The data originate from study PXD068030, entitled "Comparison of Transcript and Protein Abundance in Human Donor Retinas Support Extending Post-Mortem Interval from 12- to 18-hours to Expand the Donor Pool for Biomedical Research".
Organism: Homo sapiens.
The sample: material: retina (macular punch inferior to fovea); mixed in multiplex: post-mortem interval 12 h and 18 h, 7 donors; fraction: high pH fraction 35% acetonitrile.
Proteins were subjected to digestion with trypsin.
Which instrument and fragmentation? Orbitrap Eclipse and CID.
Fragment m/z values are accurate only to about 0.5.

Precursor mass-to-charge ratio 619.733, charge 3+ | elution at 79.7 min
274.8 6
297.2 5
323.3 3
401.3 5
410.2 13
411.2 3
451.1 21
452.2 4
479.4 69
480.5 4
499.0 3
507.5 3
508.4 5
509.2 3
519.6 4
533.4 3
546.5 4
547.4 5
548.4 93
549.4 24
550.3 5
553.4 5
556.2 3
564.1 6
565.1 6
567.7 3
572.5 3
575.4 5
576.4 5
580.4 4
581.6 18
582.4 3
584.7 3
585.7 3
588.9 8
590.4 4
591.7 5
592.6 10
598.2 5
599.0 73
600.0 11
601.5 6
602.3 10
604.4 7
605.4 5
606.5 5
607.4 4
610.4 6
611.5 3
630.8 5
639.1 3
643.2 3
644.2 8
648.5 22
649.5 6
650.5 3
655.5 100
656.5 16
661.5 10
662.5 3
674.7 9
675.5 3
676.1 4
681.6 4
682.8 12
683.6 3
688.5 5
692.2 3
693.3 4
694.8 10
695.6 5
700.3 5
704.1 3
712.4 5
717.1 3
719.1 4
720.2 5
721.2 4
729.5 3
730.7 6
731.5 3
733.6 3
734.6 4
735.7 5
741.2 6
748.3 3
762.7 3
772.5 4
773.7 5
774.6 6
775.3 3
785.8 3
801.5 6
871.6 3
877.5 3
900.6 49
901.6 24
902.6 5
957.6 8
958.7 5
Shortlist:
1. (tmtpro)-NVLGLVPQALPK(tmtpro) [secure, 98%]
Mods: a TMTpro tag on the N-terminus and a TMTpro tag on K12; Formula: C74[13C]14H151N17[15N]4O21; Taxon: Homo sapiens; Precursor neutral mass: 1856.177 Da
Fragment assignments:
655.5,b10(2+)
548.4,y2
599.0,b9(2+)
479.4,y6(2+)
900.6,b6
549.4,y2 iso1
901.6,b6 iso1
451.1,b6(2+)
661.5,y3 or y10-H2O(2+)
957.6,y6
801.5,b5
958.7,y6 iso1